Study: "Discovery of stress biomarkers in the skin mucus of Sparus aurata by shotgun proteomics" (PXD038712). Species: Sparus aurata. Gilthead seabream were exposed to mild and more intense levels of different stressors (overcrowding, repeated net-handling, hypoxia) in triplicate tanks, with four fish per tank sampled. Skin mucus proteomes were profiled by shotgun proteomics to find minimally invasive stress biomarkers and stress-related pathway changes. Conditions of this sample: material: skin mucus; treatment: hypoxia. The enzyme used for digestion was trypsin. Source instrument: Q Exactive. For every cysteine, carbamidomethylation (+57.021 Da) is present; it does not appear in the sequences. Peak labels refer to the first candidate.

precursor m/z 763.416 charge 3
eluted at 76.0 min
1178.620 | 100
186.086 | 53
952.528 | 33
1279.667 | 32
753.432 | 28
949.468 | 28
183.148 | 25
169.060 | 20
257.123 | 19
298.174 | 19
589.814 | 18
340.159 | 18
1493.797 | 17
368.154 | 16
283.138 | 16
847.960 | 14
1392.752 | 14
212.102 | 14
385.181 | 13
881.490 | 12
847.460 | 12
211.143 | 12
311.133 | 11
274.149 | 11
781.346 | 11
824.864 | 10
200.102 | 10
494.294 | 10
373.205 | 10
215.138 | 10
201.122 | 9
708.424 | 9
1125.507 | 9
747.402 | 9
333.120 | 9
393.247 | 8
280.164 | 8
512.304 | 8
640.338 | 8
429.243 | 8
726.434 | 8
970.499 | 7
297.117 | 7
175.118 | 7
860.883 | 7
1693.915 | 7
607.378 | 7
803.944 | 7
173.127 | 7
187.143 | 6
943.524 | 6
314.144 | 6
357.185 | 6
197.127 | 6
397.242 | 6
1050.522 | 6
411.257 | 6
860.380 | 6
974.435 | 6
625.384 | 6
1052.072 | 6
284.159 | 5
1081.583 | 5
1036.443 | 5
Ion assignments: b2-NH3 169.060, int(IS-CO) 173.127, int(PI-CO) 183.148, b2 186.086, int(LT-CO) 187.143, int(LT-H2O) 197.127, int(QA) 200.102, int(IS) 201.122, int(PI) 211.143, int(LT) 215.138, b3 257.123, int(PIS-H2O) 280.164, int(PQG) 283.138, b4-NH3 297.117, int(PIS) 298.174, b4 314.144, a5 357.185, b5-NH3 368.154, b5 385.181, int(PISL) 411.257, y4 429.243, int(PISLT) 512.304, y11++ 589.814, int(PISLTL) 625.384, y12++ 640.338, y14++ 747.402, y7 753.432, y15++ 803.944, y16++ 847.460, y16++ isotope 847.960, y8 881.490, y18-H2O++ 943.524, y18++ 952.528, y21++ 1052.072, y11 1178.620, y12 1279.667, y13 1392.752, y14 1493.797, y16 1693.915
Putative IDs:
* GQAGAPISLTLTPAEQPARPQGK	99%
PTMs: none; Formula: C99H166N30O32; Calculated mass: 2287.2284 Da; Bond coverage: 13 of 22; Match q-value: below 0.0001; Source protein: RAB, member RAS onco family like 6 (RABL6, A0A671V267); Residues: 546-568; Order taken from the database: G1-Q2, P6-I7, P13-E15, P17-R19, P20-K23